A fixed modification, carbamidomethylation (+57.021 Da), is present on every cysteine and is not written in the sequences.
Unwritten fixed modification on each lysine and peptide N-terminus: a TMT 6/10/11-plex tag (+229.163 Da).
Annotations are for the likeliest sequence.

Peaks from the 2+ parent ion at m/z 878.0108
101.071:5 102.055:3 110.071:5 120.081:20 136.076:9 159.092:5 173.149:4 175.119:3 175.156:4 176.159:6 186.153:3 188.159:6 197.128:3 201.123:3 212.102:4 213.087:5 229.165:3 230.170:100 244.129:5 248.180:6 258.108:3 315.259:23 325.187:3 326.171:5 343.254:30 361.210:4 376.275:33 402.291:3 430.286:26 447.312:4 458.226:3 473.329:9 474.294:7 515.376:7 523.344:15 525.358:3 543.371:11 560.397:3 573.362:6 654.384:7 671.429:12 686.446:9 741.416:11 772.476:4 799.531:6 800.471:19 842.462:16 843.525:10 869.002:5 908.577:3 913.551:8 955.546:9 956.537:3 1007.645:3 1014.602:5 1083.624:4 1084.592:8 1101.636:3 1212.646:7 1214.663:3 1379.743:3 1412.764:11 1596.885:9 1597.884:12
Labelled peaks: 376.275 y1, 523.344 y2, 654.384 y3, 741.416 y4, 842.462 y5, 955.546 y6, 1084.592 y7, 1212.646 y8, 1412.764 y10, 343.254 b1, 430.286 b2, 543.371 b3, 671.429 b4, 800.471 b5, 913.551 b6, 1014.602 b7, 1101.636 b8, 1379.743 b10, 525.358 b3-H2O, 1083.624 b8-H2O, 1214.663 b9-H2O, 315.259 a1, 402.291 a2, 515.376 a3, 772.476 a5, 869.002 precursor-H2O²⁺, 201.123 int. SI, 258.108 int. QE, 458.226 int. SIQE, 101.071 immonium Q, 102.055 immonium E, 120.081 immonium F, 230.170 tag ion
Candidates, best first:
  ISIQEITSMFK, 99%
Elemental formula: C74[13C]8H137N15[15N]2O22S
Precursor error: +0.9 ppm
Cleavages seen: 10 of 10
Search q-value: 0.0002
Protein: Caspase-6 (CASP6, A0A669EE13)
Taxon: Oreochromis niloticus

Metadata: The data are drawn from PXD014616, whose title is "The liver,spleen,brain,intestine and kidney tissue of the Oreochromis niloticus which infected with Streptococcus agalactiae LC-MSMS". Derived from Oreochromis niloticus niloticus. The sample: fraction: 10. Proteins were digested with trypsin. Spectra were acquired by HCD fragmentation; the instrument was Q Exactive.